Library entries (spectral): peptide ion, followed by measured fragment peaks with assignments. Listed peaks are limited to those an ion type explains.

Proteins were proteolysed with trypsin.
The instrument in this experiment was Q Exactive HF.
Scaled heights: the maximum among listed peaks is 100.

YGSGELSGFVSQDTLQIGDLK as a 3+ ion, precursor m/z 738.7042
mz:120.081 ab:100 immonium F, mz:129.102 ab:36 y1-H2O, mz:130.086 ab:17 y1-NH3, mz:136.076 ab:63 immonium Y, mz:147.113 ab:36 y1, mz:171.112 ab:9 internal IG, mz:197.129 ab:12 internal TL-H2O, mz:215.139 ab:14 internal TL,
mz:216.098 ab:21 internal SQ, mz:221.093 ab:14 b2, mz:242.152 ab:13 internal LQ, mz:244.094 ab:8 internal QD, mz:260.198 ab:53 y2, mz:292.129 ab:13 internal SGF, mz:343.197 ab:11 internal TLQ, mz:375.225 ab:11 y3,
mz:432.244 ab:34 y4, mz:545.330 ab:30 y5, mz:656.363 ab:14 y6-NH3, mz:673.379 ab:23 y6, mz:786.473 ab:14 y7, mz:887.513 ab:16 y8, mz:1002.551 ab:18 y9
P(correct): 99%

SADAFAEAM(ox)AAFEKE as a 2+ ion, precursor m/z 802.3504
mz:120.081 ab:69 immonium F, mz:131.082 ab:42 a2, mz:141.066 ab:7 b2-H2O, mz:159.076 ab:51 b2, mz:187.071 ab:9 internal AD, mz:191.118 ab:12 internal AF-CO, mz:219.079 ab:6 internal AM(ox), mz:219.113 ab:20 internal AF,
mz:256.092 ab:12 b3-H2O, mz:258.108 ab:12 internal ADA, mz:272.124 ab:8 internal AEA, mz:274.103 ab:100 b3, mz:276.156 ab:32 y2, mz:290.118 ab:12 internal AM(ox)A, mz:317.146 ab:8 a4, mz:327.130 ab:16 b4-H2O,
mz:345.141 ab:24 b4, mz:387.185 ab:10 y3-H2O, mz:405.201 ab:9 y3, mz:474.197 ab:9 b5-H2O, mz:552.263 ab:14 y4, mz:623.303 ab:10 y5, mz:694.341 ab:14 y6, mz:841.372 ab:10 y7,
mz:848.415 ab:9 y8-CH4SO, mz:912.414 ab:13 y8, mz:1048.493 ab:14 y10-CH4SO
P(correct): 99%

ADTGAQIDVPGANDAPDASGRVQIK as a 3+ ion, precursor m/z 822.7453
mz:129.102 ab:71 y1-H2O, mz:130.086 ab:13 y1-NH3, mz:147.113 ab:20 y1, mz:159.076 ab:33 a2, mz:187.071 ab:21 b2, mz:212.103 ab:13 internal TGA-H2O, mz:216.098 ab:13 internal ASG, mz:226.119 ab:32 internal PGA,
mz:230.115 ab:19 internal TGA, mz:257.124 ab:25 internal GAQ, mz:260.198 ab:14 y2, mz:270.108 ab:12 b3-H2O, mz:274.104 ab:14 internal DTG, mz:301.115 ab:13 internal AND, mz:327.130 ab:27 b4-H2O, mz:340.160 ab:45 internal PGAN,
mz:345.141 ab:16 b4, mz:357.178 ab:17 internal QID, mz:358.173 ab:26 internal TGAQ, mz:398.168 ab:13 b5-H2O, mz:416.179 ab:33 b5, mz:455.187 ab:61 internal PGAND, mz:526.226 ab:24 b6-H2O, mz:544.237 ab:20 b6,
mz:700.443 ab:16 y6, mz:798.413 ab:55 y16^2, mz:847.945 ab:12 y17^2, mz:858.517 ab:41 y8, mz:1070.595 ab:100 y10, mz:1141.629 ab:43 y11, mz:1256.657 ab:12 y12, mz:1370.688 ab:16 y13,
mz:1595.791 ab:24 y16
P(correct): 99%

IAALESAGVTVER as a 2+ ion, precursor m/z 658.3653
mz:157.134 ab:51 a2, mz:158.092 ab:12 y1-NH3, mz:175.119 ab:54 y1, mz:185.128 ab:100 b2, mz:256.165 ab:65 b3, mz:504.276 ab:22 y4, mz:660.370 ab:37 y6, mz:731.403 ab:32 y7,
mz:818.438 ab:69 y8, mz:947.477 ab:49 y9, mz:1060.563 ab:19 y10, mz:1131.604 ab:17 y11
P(correct): 99%

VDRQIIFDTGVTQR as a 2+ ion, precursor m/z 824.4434
mz:120.081 ab:24 immonium F, mz:157.109 ab:9 y1-H2O, mz:158.093 ab:12 y1-NH3, mz:159.077 ab:10 internal TG, mz:175.119 ab:73 y1, mz:187.108 ab:9 a2, mz:201.124 ab:16 internal VT, mz:212.102 ab:12 internal TQ-H2O,
mz:230.113 ab:17 internal TQ, mz:343.208 ab:12 a3, mz:371.203 ab:30 b3, mz:387.198 ab:10 y3-NH3, mz:482.235 ab:22 b4-NH3, mz:661.363 ab:100 y6, mz:717.401 ab:22 y12^2, mz:725.429 ab:15 b6,
mz:923.454 ab:17 y8, mz:987.523 ab:55 b8, mz:1036.539 ab:26 y9, mz:1149.622 ab:18 y10
P(correct): 99%

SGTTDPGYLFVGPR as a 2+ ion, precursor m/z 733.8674
mz:120.081 ab:59 immonium F, mz:127.087 ab:10 internal PG-CO, mz:136.076 ab:46 immonium Y, mz:145.061 ab:9 b2, mz:155.082 ab:17 internal PG, mz:159.077 ab:10 internal GT, mz:175.119 ab:16 y1, mz:217.082 ab:10 internal TD,
mz:246.110 ab:12 b3, mz:312.162 ab:9 y3-NH3, mz:318.145 ab:10 internal PGY, mz:329.145 ab:8 b4-H2O, mz:329.191 ab:17 y3, mz:428.258 ab:7 y4, mz:575.330 ab:11 y5, mz:688.413 ab:10 y6,
mz:908.497 ab:10 y8, mz:1005.550 ab:100 y9
P(correct): 99%